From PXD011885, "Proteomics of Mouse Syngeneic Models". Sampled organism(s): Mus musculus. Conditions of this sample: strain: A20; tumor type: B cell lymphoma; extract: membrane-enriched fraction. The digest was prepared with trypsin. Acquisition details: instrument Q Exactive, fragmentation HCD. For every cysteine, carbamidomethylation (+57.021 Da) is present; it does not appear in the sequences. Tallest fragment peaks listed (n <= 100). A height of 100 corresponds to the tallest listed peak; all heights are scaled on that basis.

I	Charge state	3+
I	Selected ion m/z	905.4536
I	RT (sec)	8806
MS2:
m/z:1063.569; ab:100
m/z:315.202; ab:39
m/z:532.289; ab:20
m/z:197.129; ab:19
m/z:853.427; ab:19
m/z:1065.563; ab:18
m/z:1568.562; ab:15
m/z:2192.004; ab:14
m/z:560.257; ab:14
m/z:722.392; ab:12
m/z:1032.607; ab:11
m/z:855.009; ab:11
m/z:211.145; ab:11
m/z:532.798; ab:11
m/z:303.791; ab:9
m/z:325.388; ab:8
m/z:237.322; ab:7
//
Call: EMGFIIYGNEDSPVVPLMLYMPAK, weak
Precursor neutral mass: 2713.339 Da
Ion assignments: y9 1063.569 | y3 315.202 | y9^2 532.289 | int. PV 197.129 | y7 853.427 | b5-18 560.257 | y6 722.392 | int. PL 211.145